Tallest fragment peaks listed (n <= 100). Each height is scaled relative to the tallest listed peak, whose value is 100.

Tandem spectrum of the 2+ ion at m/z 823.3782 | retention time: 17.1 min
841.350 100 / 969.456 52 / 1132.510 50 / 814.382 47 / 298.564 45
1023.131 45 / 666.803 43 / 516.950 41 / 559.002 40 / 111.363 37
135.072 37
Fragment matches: [(841.350, "y7"), (969.456, "y8"), (1132.510, "y9"), (666.803, "y11 2+"), (814.382, "p-H2O 2+")]
Call: ALEEAYKGMYGEER
Match probability: 0.90
Modified residues: none | Formula: C71H108N18O25S | Calculated mass: 1644.7454 Da | Error: -2.1 ppm | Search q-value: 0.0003 | From protein: YgeY family selenium metabolism-linked hydrolase (CPZ25_004560, A0A2A5TGH4) | Residues: 350-363 | Observed mass: 1644.742 Da | Order not shown by the fragments: A1-E3, E4-A5, G8-R14

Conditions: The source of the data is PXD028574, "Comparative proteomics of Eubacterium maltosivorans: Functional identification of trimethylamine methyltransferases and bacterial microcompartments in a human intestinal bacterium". The sample was sourced from Eubacterium maltosivorans. Conditions of this sample: material: cells; medium: basal medium with 2.5 g/L peptone and 2.5 g/L yeast extract; treatment: carnitine; dose: 20 mM; time: late exponential phase. Peptides were produced with trypsin as the protease. Run on Orbitrap Exploris 480, fragmented with HCD.